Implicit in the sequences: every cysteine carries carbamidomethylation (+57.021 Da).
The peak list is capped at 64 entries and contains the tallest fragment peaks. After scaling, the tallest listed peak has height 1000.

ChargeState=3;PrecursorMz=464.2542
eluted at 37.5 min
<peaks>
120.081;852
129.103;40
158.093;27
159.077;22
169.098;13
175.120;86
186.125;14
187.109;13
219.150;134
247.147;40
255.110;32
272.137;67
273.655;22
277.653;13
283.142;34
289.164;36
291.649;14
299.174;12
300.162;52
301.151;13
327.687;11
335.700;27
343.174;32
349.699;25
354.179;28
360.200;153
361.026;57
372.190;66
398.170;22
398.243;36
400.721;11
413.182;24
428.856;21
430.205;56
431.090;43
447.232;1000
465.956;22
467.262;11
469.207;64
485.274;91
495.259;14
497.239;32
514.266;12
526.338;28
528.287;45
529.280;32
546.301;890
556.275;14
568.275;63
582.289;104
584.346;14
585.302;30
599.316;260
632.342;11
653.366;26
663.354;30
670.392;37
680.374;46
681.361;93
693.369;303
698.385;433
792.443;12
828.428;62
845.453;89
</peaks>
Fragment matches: 175.120: y1 +R, 289.164: y2 +N, 360.200: y3 +A, 447.232: y4 +S, 546.301: y5 +V, 273.655: y5^2, 693.369: y6 +F, 792.443: y7 +V, 301.151: b3 +DGK, 372.190: b4 +A, 485.274: b5 +I, 599.316: b6 +N, 300.162: b6^2, 698.385: b7 +V, 349.699: b7^2, 845.453: b8 +F, 158.093: y1-17, 272.137: y2-17, 343.174: y3-17, 430.205: y4-17, 528.287: y5-18, 529.280: y5-17, 283.142: b3-18, 354.179: b4-18, 467.262: b5-18, 582.289: b6-17, 291.649: b6-17^2, 680.374: b7-18, 681.361: b7-17, 828.428: b8-17, 670.392: a7, 159.077: SA internal, 169.098: VS-18 internal, 186.125: GK internal, 187.109: VS internal, 219.150: VF-28 internal, 247.147: VF internal, 299.174: AIN internal, 398.243: AINV internal, 120.081: F immonium
Best candidate: DGKAINVFVSANR
Estimated confidence: 99%
Molecular formula: C60H99N19O19; Precursor mass error: +3.1 ppm; Intensity explained: 89%; Cleavages seen: 10 of 12

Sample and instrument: Organism of origin: Homo sapiens. Protease: trypsin. Spectra were acquired by HCD fragmentation.